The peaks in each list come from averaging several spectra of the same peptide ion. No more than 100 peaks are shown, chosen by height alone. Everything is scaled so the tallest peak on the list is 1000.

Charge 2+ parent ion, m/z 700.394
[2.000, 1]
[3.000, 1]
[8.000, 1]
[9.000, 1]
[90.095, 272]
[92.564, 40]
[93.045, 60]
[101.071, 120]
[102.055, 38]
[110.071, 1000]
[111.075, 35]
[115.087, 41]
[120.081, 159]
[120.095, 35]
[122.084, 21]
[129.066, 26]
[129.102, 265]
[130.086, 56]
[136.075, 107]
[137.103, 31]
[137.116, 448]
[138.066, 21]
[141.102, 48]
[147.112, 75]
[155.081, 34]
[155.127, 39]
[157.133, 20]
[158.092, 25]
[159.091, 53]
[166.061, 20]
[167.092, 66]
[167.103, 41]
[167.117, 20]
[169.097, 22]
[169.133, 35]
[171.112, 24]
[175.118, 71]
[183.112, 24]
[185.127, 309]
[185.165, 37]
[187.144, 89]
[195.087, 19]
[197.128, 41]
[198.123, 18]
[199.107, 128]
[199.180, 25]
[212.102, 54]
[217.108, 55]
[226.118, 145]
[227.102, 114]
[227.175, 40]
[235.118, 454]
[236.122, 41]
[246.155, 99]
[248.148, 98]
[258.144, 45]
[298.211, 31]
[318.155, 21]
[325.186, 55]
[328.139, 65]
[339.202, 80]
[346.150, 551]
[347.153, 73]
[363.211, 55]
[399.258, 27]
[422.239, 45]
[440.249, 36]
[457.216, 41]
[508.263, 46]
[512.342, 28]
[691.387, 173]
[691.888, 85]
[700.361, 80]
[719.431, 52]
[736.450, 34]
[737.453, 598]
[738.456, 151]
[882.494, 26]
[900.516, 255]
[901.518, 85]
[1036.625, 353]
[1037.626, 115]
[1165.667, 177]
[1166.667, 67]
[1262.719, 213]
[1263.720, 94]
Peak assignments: y1 at 185.13 | y2 at 298.21 | y3 at 399.26 | y4 at 512.34 | y6 at 737.45 | y7 at 900.52 | y8 at 1036.63 | y9 at 1165.67 | y10 at 1262.72 | b2 at 235.12 | y1-H2O at 167.12 | b2-H2O at 217.11 | b3-H2O at 346.15 | precursor-H2O++ at 691.39 | internal PQ-CO at 198.12 | internal PE-CO at 199.11 | internal PQ at 226.12 | internal PE at 227.10 | internal PQL at 339.20 | internal PEK[+8.0142] at 363.21 | internal PQLT at 440.25 | imm. Q at 101.07 | imm. E at 102.06 | imm. H at 110.07 | imm. Y at 136.08 | imm. H isotope at 111.08 | b2 isotope at 236.12 | b3-H2O isotope at 347.15 | precursor-H2O++ isotope at 691.89 | y6 isotope at 738.46 | y7 isotope at 901.52 | y8 isotope at 1037.63 | y9 isotope at 1166.67 | y10 isotope at 1263.72
Peptide matches:
1) HPEK[+8.0142]YPQLTIR[+10.0083] - near certain
Modified residues: a heavy SILAC label on K4 and a heavy SILAC label on R11
Chemical formula: C51[13C]12H100N12[15N]6O17
Calculated monoisotopic mass: 1398.7739 Da
Matched intensity: 65%
Bonds covered: 9 of 10
Source protein: Autonomous glycyl radical cofactor (grcA, P68066)
Position in protein: 89-99
Species: Escherichia coli
Residues the ladder does not order: P6-Q7

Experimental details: Sample from Escherichia coli. Dissociation method: HCD.